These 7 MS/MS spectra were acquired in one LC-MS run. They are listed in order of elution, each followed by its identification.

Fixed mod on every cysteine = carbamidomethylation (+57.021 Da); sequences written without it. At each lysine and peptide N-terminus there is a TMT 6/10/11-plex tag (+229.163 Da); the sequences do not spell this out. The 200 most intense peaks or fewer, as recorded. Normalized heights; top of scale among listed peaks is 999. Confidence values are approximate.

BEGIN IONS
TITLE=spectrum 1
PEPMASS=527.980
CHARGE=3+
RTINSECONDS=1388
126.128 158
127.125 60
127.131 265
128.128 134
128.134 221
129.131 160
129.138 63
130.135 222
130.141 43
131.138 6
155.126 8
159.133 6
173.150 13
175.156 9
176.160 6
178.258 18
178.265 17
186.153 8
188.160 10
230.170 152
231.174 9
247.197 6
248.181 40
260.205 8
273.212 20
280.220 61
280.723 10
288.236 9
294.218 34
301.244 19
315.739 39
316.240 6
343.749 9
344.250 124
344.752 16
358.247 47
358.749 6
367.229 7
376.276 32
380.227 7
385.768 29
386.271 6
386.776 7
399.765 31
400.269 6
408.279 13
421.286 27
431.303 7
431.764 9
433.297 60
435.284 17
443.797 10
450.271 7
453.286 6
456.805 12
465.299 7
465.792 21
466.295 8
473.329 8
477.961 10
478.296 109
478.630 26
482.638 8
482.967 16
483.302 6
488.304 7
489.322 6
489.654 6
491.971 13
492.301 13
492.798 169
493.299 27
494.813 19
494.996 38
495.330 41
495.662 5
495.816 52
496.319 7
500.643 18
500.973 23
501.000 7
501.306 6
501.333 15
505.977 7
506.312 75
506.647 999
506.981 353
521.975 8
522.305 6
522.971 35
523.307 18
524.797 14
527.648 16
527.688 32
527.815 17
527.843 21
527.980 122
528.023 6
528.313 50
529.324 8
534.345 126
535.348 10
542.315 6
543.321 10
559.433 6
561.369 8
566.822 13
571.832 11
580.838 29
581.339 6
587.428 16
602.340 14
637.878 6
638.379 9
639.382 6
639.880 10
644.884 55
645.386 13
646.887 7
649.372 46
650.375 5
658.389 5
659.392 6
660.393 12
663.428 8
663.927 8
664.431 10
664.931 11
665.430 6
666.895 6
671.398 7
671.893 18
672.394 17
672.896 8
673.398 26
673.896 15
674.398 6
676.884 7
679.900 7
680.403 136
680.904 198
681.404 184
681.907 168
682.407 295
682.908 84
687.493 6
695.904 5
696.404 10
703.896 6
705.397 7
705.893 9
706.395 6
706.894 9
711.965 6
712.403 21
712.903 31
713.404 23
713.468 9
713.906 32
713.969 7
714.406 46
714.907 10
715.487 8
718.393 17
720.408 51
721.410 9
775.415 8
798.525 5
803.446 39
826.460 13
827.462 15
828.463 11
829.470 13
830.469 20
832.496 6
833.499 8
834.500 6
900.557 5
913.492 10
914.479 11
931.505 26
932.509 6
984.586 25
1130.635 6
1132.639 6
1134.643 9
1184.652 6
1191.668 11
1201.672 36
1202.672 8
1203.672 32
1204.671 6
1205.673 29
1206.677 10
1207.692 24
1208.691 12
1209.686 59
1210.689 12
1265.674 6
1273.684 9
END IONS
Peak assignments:
506.65	parent-CH4SO³⁺
506.98	parent-CH4SO³⁺+i
127.13	tag reporter
130.14	tag reporter
128.13	tag reporter
129.13	tag reporter
126.13	tag reporter
230.17	cleaved tag
128.13	tag reporter
534.35	y3
527.98	parent³⁺
129.14	tag reporter
433.30	y2
127.13	tag reporter
720.41	y5
528.31	parent³⁺+i
358.25	b2²⁺
649.37	y4
130.14	tag reporter
803.45	y6-CH4SO
294.22	b1²⁺
376.28	y1
931.51	y7-CH4SO
984.59	b5-CH4SO
587.43	b1
524.80	b5²⁺
535.35	y3+i
431.76	b3²⁺
231.17	cleaved tag+i
721.41	y5+i
715.49	b2
521.98	parent-H2O³⁺
932.51	y7-CH4SO+i
522.31	parent-H2O³⁺+i
131.14	tag reporter
559.43	a1
687.49	a2
358.75	b2²⁺+i
798.53	b3-CH4SO
650.38	y4+i
Possible identities:
1. KQM[Oxidation]ADTGK (fairly high)
Calculated monoisotopic mass: 1580.9165 Da; Bonds covered: 7 of 7

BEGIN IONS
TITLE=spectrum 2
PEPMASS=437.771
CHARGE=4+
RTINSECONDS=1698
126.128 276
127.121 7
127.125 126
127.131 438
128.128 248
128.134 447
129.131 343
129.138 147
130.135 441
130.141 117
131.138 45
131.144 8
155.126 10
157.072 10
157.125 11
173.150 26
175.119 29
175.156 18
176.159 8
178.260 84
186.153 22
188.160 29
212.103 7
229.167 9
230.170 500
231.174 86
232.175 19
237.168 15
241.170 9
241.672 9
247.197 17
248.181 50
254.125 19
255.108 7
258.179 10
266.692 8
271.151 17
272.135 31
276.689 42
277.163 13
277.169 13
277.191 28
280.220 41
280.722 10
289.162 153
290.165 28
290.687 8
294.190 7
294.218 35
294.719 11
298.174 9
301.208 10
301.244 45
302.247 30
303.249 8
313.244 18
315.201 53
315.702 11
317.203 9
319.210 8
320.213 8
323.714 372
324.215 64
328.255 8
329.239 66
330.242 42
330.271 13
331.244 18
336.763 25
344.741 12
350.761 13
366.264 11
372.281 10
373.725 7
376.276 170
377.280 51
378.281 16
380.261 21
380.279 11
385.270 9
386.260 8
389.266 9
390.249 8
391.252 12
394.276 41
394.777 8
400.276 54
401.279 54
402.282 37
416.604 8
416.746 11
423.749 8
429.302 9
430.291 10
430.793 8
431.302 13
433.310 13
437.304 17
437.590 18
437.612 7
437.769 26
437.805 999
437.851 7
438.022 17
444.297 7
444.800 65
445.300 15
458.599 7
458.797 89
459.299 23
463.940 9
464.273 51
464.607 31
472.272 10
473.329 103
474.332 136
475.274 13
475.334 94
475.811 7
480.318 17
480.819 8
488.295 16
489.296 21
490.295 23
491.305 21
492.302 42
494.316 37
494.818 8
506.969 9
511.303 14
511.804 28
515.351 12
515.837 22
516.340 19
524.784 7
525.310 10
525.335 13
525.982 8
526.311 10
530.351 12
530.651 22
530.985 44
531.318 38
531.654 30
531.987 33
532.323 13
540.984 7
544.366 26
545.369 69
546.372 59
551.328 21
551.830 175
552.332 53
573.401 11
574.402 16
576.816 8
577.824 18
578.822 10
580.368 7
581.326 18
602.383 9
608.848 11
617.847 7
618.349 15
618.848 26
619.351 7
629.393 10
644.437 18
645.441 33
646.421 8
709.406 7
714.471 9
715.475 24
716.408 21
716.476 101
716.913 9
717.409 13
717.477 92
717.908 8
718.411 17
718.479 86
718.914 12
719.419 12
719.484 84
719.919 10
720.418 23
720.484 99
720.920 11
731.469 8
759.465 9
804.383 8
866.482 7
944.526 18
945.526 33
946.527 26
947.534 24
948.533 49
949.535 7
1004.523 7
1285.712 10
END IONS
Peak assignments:
230.17	cleaved tag
128.13	tag reporter
130.14	tag reporter
127.13	tag reporter
323.71	y3²⁺
129.13	tag reporter
126.13	tag reporter
128.13	tag reporter
551.83	b6²⁺
376.28	y1
129.14	tag reporter
127.13	tag reporter
130.14	tag reporter
458.80	b4²⁺
231.17	cleaved tag+i
324.22	y3²⁺+i
552.33	b6²⁺+i
315.20	y3-NH3²⁺
377.28	y1+i
131.14	tag reporter
394.28	b3²⁺
494.32	b5²⁺
294.22	b1²⁺
437.77	parent⁴⁺
459.30	b4²⁺+i
232.18	cleaved tag+2i
581.33	y8²⁺
438.02	parent⁴⁺+i
378.28	y1+2i
350.76	b2²⁺
515.35	y2-NH3
608.85	b7²⁺
294.72	b1²⁺+i
416.75	y5²⁺
315.70	y3-NH3²⁺+i
258.18	y2-NH3²⁺
629.39	y3-NH3
385.27	b3-H2O²⁺
394.78	b3²⁺+i
646.42	y3
131.14	tag reporter
266.69	y2²⁺
494.82	b5²⁺+i
524.78	y7²⁺
127.12	tag reporter
Possible identities:
1. KLSEADNRK (high)
Calculated monoisotopic mass: 1747.0561 Da; Bonds covered: 8 of 8

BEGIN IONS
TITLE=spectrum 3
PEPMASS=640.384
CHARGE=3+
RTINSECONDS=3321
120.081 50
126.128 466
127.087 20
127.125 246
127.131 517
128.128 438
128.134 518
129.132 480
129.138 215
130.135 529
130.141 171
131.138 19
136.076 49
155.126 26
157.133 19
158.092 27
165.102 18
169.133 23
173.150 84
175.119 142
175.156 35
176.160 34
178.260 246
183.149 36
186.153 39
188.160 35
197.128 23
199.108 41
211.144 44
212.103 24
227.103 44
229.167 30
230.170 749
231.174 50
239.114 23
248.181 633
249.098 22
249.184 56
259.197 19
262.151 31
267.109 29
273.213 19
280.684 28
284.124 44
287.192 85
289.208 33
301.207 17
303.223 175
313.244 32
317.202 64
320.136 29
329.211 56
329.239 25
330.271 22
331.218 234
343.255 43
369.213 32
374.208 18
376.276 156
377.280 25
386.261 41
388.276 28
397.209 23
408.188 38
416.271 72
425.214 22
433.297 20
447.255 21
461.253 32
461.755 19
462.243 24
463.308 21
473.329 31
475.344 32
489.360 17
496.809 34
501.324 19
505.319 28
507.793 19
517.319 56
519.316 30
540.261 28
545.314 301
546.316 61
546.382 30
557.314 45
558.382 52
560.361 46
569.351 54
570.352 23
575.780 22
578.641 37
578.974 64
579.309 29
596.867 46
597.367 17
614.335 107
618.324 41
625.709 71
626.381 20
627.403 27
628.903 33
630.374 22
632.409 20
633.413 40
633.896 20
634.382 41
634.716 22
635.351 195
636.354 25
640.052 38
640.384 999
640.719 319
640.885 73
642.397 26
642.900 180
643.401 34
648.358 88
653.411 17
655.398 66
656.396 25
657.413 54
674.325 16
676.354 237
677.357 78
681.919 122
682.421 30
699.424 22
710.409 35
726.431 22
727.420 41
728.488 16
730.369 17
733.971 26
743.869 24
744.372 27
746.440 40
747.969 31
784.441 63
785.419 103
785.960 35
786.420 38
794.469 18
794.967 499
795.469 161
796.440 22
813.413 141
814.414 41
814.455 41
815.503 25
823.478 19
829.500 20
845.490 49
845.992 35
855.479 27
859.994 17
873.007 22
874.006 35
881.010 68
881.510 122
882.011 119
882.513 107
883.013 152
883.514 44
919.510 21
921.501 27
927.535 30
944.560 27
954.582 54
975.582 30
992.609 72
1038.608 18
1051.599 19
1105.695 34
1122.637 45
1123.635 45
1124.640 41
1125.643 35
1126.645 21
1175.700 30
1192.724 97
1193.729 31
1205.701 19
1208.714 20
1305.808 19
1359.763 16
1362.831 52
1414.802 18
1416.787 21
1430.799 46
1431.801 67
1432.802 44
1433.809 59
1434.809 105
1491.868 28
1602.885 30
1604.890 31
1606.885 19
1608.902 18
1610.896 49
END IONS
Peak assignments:
640.38	parent³⁺
230.17	cleaved tag
130.14	tag reporter
128.13	tag reporter
127.13	tag reporter
794.97	y12²⁺
129.13	tag reporter
126.13	tag reporter
128.13	tag reporter
640.72	parent³⁺+i
127.13	tag reporter
331.22	b1
129.14	tag reporter
635.35	y5
642.90	b8²⁺
303.22	a1
130.14	tag reporter
795.47	y12²⁺+i
175.12	y1
681.92	y10²⁺
614.34	b4
1192.72	y8
992.61	y6
558.38	internal SIK
1362.83	y10
231.17	cleaved tag+i
136.08	imm Y
596.87	y8²⁺
557.31	b3
284.12	internal PEG
727.42	b5
814.46	b6
618.32	y5-NH3
634.38	parent-H2O³⁺
746.44	y11²⁺
408.19	y3-NH3
785.96	y12-H2O²⁺
1105.70	y7
496.81	y6²⁺
643.40	b8²⁺+i
1193.73	y8+i
262.15	y2
747.97	b10²⁺
682.42	y10²⁺+i
1175.70	y8-NH3
927.54	b7
975.58	y6-NH3
1491.87	y11
158.09	y1-NH3
636.35	y5+i
397.21	internal PEGI
425.21	y3
634.72	parent-H2O³⁺+i
796.44	b6-H2O
699.42	a5
633.90	b8-H2O²⁺
829.50	b11²⁺
131.14	tag reporter
1305.81	y9
374.21	internal PLY
653.41	y9²⁺
597.37	y8²⁺+i
Possible identities:
1. TPEGISIKPLYSR (high)
Calculated monoisotopic mass: 1918.1293 Da; Bonds covered: 11 of 12

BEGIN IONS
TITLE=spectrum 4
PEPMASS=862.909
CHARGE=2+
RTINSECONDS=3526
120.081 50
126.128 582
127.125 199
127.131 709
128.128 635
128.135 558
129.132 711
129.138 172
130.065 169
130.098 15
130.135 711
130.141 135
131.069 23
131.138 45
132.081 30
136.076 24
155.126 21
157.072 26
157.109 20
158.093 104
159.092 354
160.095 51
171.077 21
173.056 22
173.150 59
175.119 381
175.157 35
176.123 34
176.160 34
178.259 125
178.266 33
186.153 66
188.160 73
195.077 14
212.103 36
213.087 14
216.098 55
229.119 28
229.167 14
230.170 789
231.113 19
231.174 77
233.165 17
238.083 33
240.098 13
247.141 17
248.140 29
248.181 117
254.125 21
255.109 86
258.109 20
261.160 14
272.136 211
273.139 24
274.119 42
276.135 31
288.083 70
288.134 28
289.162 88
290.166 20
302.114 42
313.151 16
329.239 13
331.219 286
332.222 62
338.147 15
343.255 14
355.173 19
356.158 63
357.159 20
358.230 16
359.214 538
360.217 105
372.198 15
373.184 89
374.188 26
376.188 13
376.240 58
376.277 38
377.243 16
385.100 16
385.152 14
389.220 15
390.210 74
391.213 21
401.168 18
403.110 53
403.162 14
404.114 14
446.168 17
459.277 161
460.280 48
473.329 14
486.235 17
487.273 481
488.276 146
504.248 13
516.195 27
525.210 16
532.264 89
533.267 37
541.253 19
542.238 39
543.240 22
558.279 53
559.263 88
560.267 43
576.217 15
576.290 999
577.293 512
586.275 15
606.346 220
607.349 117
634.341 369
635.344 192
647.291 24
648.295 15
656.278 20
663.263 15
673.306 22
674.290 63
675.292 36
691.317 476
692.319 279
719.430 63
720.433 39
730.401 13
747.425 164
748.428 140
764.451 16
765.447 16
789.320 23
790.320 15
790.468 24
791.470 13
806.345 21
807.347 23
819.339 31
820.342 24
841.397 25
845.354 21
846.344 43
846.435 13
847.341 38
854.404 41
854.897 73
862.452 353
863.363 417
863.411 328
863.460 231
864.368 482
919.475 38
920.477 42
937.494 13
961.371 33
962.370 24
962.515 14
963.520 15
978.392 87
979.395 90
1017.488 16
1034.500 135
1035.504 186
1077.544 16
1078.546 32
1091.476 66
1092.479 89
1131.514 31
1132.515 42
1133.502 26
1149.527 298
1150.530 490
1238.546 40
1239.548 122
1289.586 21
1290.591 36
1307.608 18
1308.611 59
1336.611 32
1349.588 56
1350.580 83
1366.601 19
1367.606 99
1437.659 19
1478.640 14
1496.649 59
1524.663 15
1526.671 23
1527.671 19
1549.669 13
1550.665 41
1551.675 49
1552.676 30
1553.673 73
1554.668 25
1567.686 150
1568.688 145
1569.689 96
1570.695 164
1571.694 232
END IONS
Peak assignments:
576.29	y4
230.17	cleaved tag
129.13	tag reporter
130.14	tag reporter
127.13	tag reporter
128.13	tag reporter
126.13	tag reporter
128.14	tag reporter
359.21	b1
577.29	y4+i
487.27	b2
691.32	y5
175.12	y1
634.34	b3
159.09	imm W
1149.53	b8
331.22	a1
692.32	y5+i
606.35	a3
272.14	y2-NH3
127.13	tag reporter
635.34	b3+i
129.14	tag reporter
747.43	b4
459.28	a2
488.28	b2+i
748.43	b4+i
1034.50	b7
130.14	tag reporter
607.35	a3+i
360.22	b1+i
158.09	y1-NH3
979.40	y8+i
373.18	y3-NH3
1092.48	y9+i
289.16	y2
559.26	y4-NH3
978.39	y8
231.17	cleaved tag+i
390.21	y3
288.08	internal DGD
1091.48	y9
674.29	y5-NH3
719.43	a4
332.22	a1+i
1349.59	y11-NH3
216.10	internal TN
558.28	y4-H2O
403.11	internal DGDD
160.10	imm W+i
120.08	imm F
460.28	a2+i
131.14	tag reporter
846.34	y7-NH3
560.27	y4-NH3+i
1132.52	b8-H2O+i
274.12	internal DW-CO
920.48	b6+i
302.11	internal DW
1238.55	y10
720.43	a4+i
919.48	b6
847.34	y7-NH3+i
675.29	y5-NH3+i
176.12	y1+i
961.37	y8-NH3
276.14	internal QF
1131.51	b8-H2O
248.14	internal QF-CO
288.13	internal WT
229.12	internal LD
374.19	y3-NH3+i
962.37	y8-NH3+i
273.14	y2-NH3+i
789.32	y6-NH3
173.06	internal DG
673.31	y5-H2O
391.21	y3+i
806.35	y6
845.35	y7-H2O
157.11	y1-H2O
290.17	y2+i
1366.60	y11
401.17	internal LDGD
233.17	internal FL-CO
389.22	internal QFL
372.20	y3-H2O
790.32	y6-NH3+i
404.11	internal DGDD+i
385.15	internal DWT-H2O
403.16	internal DWT
261.16	internal FL
504.25	internal QFLD
376.19	internal FLD
730.40	b4-NH3
Possible identities:
1. EQFLDGDDWTNR (high)
Calculated monoisotopic mass: 1723.8005 Da; Bonds covered: 10 of 11

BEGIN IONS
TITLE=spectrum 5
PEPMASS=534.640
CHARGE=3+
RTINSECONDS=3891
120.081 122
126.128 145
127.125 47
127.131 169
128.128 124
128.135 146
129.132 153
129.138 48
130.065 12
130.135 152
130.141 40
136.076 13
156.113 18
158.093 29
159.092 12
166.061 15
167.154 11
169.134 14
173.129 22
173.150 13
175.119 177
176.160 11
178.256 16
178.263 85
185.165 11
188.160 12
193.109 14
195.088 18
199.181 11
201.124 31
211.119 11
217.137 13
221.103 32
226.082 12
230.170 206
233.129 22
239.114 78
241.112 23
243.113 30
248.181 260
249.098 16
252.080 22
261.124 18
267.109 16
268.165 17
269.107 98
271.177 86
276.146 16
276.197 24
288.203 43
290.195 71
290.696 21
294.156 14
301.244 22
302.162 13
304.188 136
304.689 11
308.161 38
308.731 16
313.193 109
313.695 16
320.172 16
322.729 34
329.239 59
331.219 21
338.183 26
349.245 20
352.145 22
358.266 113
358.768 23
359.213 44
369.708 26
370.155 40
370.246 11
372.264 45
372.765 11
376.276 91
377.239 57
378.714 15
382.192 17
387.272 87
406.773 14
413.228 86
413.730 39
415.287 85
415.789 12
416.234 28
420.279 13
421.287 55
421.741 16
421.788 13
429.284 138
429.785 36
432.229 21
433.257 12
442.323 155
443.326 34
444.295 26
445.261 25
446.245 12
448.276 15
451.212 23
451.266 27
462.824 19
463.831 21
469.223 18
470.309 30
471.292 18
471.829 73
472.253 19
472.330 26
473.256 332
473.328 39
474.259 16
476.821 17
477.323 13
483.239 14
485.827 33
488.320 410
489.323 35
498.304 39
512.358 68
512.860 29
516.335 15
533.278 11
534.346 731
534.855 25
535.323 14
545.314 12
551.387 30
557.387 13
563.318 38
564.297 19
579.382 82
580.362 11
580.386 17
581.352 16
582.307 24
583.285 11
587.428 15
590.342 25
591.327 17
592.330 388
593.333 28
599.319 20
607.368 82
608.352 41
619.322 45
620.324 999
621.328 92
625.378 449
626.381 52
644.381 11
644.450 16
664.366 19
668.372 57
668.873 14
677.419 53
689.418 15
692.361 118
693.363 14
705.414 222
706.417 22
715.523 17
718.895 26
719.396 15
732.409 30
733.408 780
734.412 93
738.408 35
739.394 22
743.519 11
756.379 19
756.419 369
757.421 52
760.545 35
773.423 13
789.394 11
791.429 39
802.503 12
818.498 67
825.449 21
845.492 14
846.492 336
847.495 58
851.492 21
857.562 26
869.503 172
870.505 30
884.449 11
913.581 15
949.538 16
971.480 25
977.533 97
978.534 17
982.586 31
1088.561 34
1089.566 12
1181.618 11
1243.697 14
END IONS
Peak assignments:
620.32	b4
733.41	b5
625.38	y5
488.32	y4
592.33	a4
756.42	y6
846.49	b6
473.26	b3
705.41	a5
230.17	cleaved tag
175.12	y1
869.50	y7
127.13	tag reporter
129.13	tag reporter
130.14	tag reporter
128.14	tag reporter
126.13	tag reporter
304.19	y5-H2O²⁺
128.13	tag reporter
120.08	imm F
313.19	y5²⁺
269.11	internal MH
977.53	b7
734.41	b5+i
621.33	b4+i
387.27	y3
271.18	y2-NH3
607.37	y5-H2O
239.11	internal HT
818.50	a6
847.50	b6+i
757.42	y6+i
626.38	y5+i
129.14	tag reporter
127.13	tag reporter
359.21	b1
288.20	y2
608.35	y5-NH3
370.16	internal MHT
130.14	tag reporter
738.41	y6-H2O
489.32	y4+i
221.10	internal HT-H2O
201.12	internal TV
982.59	y8
870.51	y7+i
470.31	y4-H2O
158.09	y1-NH3
593.33	a4+i
416.23	b2
451.27	internal HTVL
338.18	internal HTV
369.71	y6-H2O²⁺
445.26	a3
241.11	internal MH-CO
706.42	a5+i
352.15	internal MHT-H2O
173.13	internal TV-CO
739.39	y6-NH3
331.22	a1
851.49	y7-H2O
599.32	b9-H2O²⁺
471.29	y4-NH3
469.22	internal MHTV
978.53	b7+i
382.19	internal LMH
320.17	internal HTV-H2O
949.54	a7
474.26	b3+i
313.70	y5²⁺+i
378.71	y6²⁺
1243.70	y11
483.24	internal LMHT
211.12	internal HT-CO
370.25	y3-NH3
304.69	y5-H2O²⁺+i
Possible identities:
1. EGGFLLMHTVLR (high)
Calculated monoisotopic mass: 1600.8962 Da; Bonds covered: 11 of 11

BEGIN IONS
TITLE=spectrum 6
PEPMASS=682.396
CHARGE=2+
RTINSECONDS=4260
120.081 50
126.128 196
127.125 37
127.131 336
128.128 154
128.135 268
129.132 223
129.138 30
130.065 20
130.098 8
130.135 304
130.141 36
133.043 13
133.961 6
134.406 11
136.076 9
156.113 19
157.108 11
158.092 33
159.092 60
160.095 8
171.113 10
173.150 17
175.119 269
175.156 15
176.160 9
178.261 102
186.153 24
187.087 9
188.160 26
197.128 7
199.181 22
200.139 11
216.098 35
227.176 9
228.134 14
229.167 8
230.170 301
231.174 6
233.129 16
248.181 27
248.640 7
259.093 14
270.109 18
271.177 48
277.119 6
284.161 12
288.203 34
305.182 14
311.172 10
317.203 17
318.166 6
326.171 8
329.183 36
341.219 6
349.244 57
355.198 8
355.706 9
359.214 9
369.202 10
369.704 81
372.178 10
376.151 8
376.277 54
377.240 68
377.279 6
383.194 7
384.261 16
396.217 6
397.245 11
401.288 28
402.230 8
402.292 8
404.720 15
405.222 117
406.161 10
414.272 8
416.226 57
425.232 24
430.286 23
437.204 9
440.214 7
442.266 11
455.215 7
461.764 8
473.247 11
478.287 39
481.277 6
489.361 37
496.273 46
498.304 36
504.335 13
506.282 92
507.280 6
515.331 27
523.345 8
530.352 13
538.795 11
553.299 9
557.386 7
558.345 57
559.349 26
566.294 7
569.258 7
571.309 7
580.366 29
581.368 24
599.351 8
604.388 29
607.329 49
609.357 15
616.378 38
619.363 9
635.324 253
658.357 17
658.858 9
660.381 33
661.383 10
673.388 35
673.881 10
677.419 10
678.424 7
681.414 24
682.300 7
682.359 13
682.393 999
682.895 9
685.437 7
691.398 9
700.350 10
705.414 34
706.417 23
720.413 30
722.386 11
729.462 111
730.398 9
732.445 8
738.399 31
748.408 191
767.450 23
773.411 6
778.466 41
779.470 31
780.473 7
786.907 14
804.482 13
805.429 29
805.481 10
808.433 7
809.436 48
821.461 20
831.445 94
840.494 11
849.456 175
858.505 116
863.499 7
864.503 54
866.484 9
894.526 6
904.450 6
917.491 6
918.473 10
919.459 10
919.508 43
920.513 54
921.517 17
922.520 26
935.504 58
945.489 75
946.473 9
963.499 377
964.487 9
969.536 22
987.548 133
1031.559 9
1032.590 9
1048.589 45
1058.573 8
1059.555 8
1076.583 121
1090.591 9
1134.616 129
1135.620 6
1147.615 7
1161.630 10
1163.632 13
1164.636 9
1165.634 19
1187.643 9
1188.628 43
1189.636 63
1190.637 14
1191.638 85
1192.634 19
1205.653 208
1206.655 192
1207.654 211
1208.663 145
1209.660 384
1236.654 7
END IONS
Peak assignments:
682.39	parent²⁺
963.50	b6
127.13	tag reporter
130.14	tag reporter
230.17	cleaved tag
175.12	y1
128.14	tag reporter
635.32	b3
129.13	tag reporter
126.13	tag reporter
748.41	b4
849.46	b5
128.13	tag reporter
987.55	y8
1076.58	b7
858.51	y7
729.46	y6
831.45	b5-H2O
506.28	b2
945.49	b6-H2O
377.24	b1
935.50	a6
349.24	a1
120.08	imm F
607.33	a3
271.18	y2-NH3
1048.59	a7
478.29	a2
616.38	y5
127.13	tag reporter
498.30	y4-NH3
130.14	tag reporter
329.18	internal LTN
673.39	parent-H2O²⁺
216.10	internal TN
288.20	y2
158.09	y1-NH3
720.41	a4
129.14	tag reporter
401.29	y3
515.33	y4
969.54	y8-H2O
199.18	internal LI-CO
821.46	a5
384.26	y3-NH3
228.13	internal NL
259.09	internal EE
840.49	y7-H2O
442.27	internal LTNL
200.14	internal NL-CO
157.11	y1-H2O
673.88	parent-NH3²⁺
372.18	internal EEL
311.17	internal LTN-H2O
730.40	b4-H2O
946.47	b6-NH3
227.18	internal LI
682.90	parent²⁺+i
402.29	y3+i
1058.57	b7-H2O
1059.56	b7-NH3
599.35	y5-NH3
231.17	cleaved tag+i
341.22	internal NLI
Possible identities:
1. FEELTNLIR (high)
Calculated monoisotopic mass: 1362.7710 Da; Bonds covered: 8 of 8
Apparently also in the isolation window: SIQFVDWCPTGFK, 3+, precursor 681.70. Ions: y1 376.28, b2 430.29, y2 523.35, b3 558.35, y3 580.37, y4 681.41, b4 705.41, y5 778.47, b5 804.48, b6 919.51

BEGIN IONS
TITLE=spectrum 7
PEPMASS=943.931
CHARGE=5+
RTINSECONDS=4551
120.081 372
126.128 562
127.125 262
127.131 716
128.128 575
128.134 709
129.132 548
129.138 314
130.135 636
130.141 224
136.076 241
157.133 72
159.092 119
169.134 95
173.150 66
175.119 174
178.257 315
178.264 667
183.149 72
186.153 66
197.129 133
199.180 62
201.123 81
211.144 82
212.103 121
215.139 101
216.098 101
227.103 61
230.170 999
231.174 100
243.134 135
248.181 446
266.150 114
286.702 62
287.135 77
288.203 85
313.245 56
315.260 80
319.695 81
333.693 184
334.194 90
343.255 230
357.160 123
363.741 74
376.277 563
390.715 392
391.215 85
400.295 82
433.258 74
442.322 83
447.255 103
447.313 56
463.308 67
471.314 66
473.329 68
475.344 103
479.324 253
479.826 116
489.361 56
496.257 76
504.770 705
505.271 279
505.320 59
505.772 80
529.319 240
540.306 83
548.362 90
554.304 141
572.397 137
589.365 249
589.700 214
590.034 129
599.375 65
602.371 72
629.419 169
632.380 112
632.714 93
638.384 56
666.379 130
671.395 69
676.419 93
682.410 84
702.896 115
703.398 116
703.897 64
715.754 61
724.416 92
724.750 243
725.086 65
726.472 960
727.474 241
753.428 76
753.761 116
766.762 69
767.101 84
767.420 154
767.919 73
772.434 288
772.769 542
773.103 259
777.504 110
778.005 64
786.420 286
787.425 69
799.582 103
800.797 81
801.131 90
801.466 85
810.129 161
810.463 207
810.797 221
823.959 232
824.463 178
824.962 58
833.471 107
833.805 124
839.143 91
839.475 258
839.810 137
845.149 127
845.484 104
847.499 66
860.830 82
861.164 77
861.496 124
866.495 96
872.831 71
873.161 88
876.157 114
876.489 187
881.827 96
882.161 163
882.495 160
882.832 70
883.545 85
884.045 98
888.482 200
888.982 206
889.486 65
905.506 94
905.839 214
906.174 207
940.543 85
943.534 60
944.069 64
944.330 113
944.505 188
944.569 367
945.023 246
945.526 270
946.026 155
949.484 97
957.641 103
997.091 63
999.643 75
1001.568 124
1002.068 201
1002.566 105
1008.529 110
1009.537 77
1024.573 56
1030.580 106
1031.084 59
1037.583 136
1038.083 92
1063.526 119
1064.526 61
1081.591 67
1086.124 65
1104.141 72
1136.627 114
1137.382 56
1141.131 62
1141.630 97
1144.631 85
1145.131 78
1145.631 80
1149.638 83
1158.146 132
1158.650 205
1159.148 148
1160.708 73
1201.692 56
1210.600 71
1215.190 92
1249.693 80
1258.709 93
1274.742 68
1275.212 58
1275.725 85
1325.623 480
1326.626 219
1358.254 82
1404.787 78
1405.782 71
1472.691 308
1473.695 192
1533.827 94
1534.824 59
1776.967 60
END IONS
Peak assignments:
230.17	cleaved tag
127.13	tag reporter
128.13	tag reporter
130.14	tag reporter
128.13	tag reporter
126.13	tag reporter
129.13	tag reporter
772.77	b15³⁺+i
120.08	imm F
129.14	tag reporter
772.43	b15³⁺
127.13	tag reporter
773.10	b15³⁺+2i
839.48	b17³⁺+i
479.32	y6²⁺
589.37	b10³⁺
823.96	y12²⁺
343.26	b1
130.14	tag reporter
810.80	b16³⁺+2i
905.84	b19³⁺+i
589.70	b10³⁺+i
906.17	b19³⁺+2i
810.46	b16³⁺+i
888.98	y13²⁺+i
1158.65	b15²⁺+i
1002.07	y15²⁺+i
888.48	y13²⁺
824.46	y12²⁺+i
175.12	y1
882.16	b18³⁺+i
810.13	b16³⁺
882.50	b18³⁺+2i
767.42	y11²⁺
1159.15	b15²⁺+2i
839.81	b17³⁺+2i
1158.15	b15²⁺
590.03	b10³⁺+2i
1001.57	y15²⁺
479.83	y6²⁺+i
703.40	y10²⁺+i
753.76	b14³⁺+i
702.90	y10²⁺
632.38	b11³⁺
777.50	b8²⁺
1002.57	y15²⁺+2i
799.58	b3
957.64	y6
231.17	cleaved tag+i
884.05	b10²⁺+i
881.83	b18³⁺
1533.83	y11
905.51	b19³⁺
632.71	b11³⁺+i
724.42	b13³⁺
839.14	b17³⁺
883.55	b10²⁺
1144.63	y18²⁺
288.20	y2
1149.64	b15-NH3²⁺
442.32	b2
400.30	b3²⁺
315.26	a1
1145.63	y18²⁺+2i
1249.69	b17-NH3²⁺
1404.79	y10
1145.13	y18²⁺+i
287.14	internal SQA
753.43	b14³⁺
767.92	y11²⁺+i
1405.78	y10+i
882.83	b18³⁺+3i
889.49	y13²⁺+2i
1086.12	b13²⁺
703.90	y10²⁺+2i
778.01	b8²⁺+i
1534.82	y11+i
824.96	y12²⁺+2i
Possible identities:
1. IVKPNGEKPDEFESGISQALLELEMNSDLKAQLR (high)
Calculated monoisotopic mass: 4714.6027 Da; Bonds covered: 20 of 33

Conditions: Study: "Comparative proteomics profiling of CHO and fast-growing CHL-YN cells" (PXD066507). Taxonomy: Cricetulus griseus. Conditions of this sample: tmt channels: CHO-K1-IgG cells, CHL-YN-IgG cells, lung tissue (triplicates); fraction: 12. Proteins were digested with trypsin. The peptide ions were fragmented by HCD; the mass spectrometer was Orbitrap Fusion Lumos.